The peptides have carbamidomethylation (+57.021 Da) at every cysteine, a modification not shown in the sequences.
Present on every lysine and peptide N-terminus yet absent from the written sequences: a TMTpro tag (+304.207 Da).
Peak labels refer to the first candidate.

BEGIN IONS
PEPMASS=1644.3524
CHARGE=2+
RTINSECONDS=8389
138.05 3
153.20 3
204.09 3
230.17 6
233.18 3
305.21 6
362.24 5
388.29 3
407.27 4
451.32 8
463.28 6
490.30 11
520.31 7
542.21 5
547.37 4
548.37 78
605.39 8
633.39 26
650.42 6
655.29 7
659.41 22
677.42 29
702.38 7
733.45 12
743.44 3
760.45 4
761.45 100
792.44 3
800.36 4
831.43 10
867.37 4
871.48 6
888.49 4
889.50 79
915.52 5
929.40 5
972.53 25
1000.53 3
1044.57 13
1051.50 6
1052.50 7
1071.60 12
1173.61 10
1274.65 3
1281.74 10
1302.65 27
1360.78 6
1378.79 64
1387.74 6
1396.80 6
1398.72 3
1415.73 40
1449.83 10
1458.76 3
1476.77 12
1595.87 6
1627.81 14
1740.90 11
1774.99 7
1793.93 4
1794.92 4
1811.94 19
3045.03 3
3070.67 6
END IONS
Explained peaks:
ion	m/z
y1	451.32
y2	548.37
y3	677.42
y4	792.44
y5	889.50
y10	1476.77
b1	362.24
b2	463.28
b3	520.31
b4	633.39
b5	761.45
b7	915.52
b8	1044.57
b9	1173.61
b10	1302.65
b11	1415.73
b13	1627.81
b14	1740.90
b15	1811.94
y3-H2O	659.41
y5-H2O	871.48
y6-H3PO4	972.53
y6-H2O	1052.50
y7-H3PO4	1071.60
y9-H3PO4	1281.74
y10-H3PO4	1378.79
y10-H2O	1458.76
y11-H3PO4	1449.83
y14-H3PO4	1774.99
b5-H2O	743.44
b11-NH3	1398.72
b15-H2O	1793.93
b15-NH3	1794.92
a4	605.39
a5	733.45
a10	1274.65
a11	1387.74
internal-PPLV	407.27
internal-PGEEE	542.21
internal-PGEEEL	655.29
tag ion	305.21
Putative IDs: {"GTGLQPGEEELPDIAPPLVT(ph)PDEPK": "very strong, 99%"}
Formula: C131[13C]14H234N29[15N]4O50P; From protein: Ubiquitin carboxyl-terminal hydrolase 5 (Usp5, P56399); Species: Mus musculus; Residues the ladder does not order: P6-G7, P12-D13, P16-T20

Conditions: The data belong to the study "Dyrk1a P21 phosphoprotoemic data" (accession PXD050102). Sample from Mus musculus. The study characterises knock-in mice carrying a human autism-linked Dyrk1a frameshift mutation (I48K) and tests whether early chronic lithium treatment rescues their phenotypes. Whole-brain phospho-proteomes were compared between wild-type and mutant mice, vehicle- or lithium-treated, at postnatal day 21. Only two fraction runs are deposited, so each run likely holds several conditions. Recorded for this sample: material: whole brain; time: postnatal day 21; extract: phosphopeptide immunoaffinity enrichment. Digestion enzyme: trypsin. Recorded with HCD fragmentation (instrument: Orbitrap Fusion).